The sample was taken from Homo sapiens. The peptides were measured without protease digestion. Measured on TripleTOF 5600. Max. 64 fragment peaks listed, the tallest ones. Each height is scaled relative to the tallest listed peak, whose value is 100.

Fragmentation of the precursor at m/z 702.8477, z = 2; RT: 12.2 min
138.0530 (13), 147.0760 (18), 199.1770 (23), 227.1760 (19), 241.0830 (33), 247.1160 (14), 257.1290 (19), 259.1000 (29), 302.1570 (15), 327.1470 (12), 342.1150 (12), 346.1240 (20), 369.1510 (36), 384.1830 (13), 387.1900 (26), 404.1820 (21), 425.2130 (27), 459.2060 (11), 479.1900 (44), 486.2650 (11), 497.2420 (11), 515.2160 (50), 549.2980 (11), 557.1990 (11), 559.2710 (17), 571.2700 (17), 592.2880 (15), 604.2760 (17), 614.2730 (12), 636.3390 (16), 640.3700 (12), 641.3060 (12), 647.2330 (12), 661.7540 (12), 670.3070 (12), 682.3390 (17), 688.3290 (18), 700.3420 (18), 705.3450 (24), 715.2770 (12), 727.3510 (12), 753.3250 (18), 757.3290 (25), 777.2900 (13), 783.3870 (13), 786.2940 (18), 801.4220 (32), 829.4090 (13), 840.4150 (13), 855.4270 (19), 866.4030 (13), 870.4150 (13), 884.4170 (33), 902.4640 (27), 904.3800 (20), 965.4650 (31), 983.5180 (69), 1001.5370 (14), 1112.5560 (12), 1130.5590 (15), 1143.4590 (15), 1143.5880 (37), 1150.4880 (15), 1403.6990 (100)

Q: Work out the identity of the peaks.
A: 147.0760 is y1 +Q; 404.1820 is y3 +EQ; 604.2760 is y5 +TV; 705.3450 is y6 +T; 227.1760 is b2 +II; 700.3420 is b6; 801.4220 is b7 +T; 902.4640 is b8 +T; 1001.5370 is b9 +V; 1130.5590 is b10 +E; 257.1290 is y2-H2O; 688.3290 is y6-NH3; 682.3390 is b6-H2O; 783.3870 is b7-H2O; 884.4170 is b8-H2O; 983.5180 is b9-H2O; 1112.5560 is b10-H2O; 199.1770 is a2; 346.1240 is internal-TDE; 459.2060 is internal-ITDE

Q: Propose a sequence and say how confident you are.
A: IITDEQTTVEQQ
Chance of being right: 99%

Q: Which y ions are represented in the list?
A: y1, y3, y5 and y6.